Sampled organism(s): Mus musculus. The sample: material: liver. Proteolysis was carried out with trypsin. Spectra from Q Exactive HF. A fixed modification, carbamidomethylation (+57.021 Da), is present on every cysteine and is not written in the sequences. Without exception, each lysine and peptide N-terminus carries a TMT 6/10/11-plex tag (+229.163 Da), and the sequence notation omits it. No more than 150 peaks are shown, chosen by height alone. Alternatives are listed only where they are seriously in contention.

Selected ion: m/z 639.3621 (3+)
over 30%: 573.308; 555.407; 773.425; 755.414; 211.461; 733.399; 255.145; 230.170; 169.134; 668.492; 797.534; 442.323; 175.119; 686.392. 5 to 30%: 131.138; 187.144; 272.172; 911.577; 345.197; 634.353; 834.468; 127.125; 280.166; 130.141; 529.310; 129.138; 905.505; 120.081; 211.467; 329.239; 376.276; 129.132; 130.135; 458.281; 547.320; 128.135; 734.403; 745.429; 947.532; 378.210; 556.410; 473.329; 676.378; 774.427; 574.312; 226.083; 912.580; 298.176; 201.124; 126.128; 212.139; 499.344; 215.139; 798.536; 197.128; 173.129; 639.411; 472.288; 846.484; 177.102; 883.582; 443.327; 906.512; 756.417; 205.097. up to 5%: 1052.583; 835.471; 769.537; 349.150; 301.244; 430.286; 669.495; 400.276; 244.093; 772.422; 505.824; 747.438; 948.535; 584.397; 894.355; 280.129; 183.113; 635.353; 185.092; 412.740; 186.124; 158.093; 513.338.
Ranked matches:
* DIDLSPVTIGFGSIPR [99%]
Modifications: only the fixed ones; Chemical formula: C84[13C]4H143N20[15N]O26; Theoretical neutral mass: 1915.0618 Da; Error: +1.4 ppm; Protein match: Cytochrome P450 2E1 (Cyp2e1, Q05421); Protein positions: 468-483; Species: Mus musculus; Observed mass: 1915.064 Da
Labelled peaks: 573.31 [b3]; 773.43 [b5]; 755.41 [b5-H2O]; 733.40 [y7]; 255.15 [y2-NH3]; 230.17 [intact tag]; 169.13 [internal PV-CO]; 175.12 [y1]; 686.39 [b4]; 131.14 [reporter ion]; 187.14 [internal TI-CO]; 272.17 [y2]; 345.20 [b1]; 127.13 [reporter ion]; 280.17 [internal LSP-H2O]; 130.14 [reporter ion]; 529.31 [y5]; 129.14 [reporter ion]; 120.08 [immonium F]; 129.13 [reporter ion]; 130.14 [reporter ion]; 458.28 [b2]; 128.14 [reporter ion]; 734.40 [y7 isotope]; 745.43 [a5]; 947.53 [y9]; 676.38 [y6]; 774.43 [b5 isotope]; 574.31 [b3 isotope]; 298.18 [internal LSP]; 201.12 [internal LS]; 126.13 [reporter ion]; 215.14 [internal TI]; 197.13 [internal PV]; 173.13 [internal LS-CO]; 472.29 [y4]; 846.48 [y8]; 177.10 [internal GF-CO]; 756.42 [b5-H2O isotope]; 205.10 [internal GF]; 1052.58 [b8-H2O]; 349.15 [internal GFGS]; 430.29 [a2]; 948.54 [y9 isotope]; 183.11 [internal LS-H2O]; 185.09 [internal SP]; 158.09 [y1-NH3]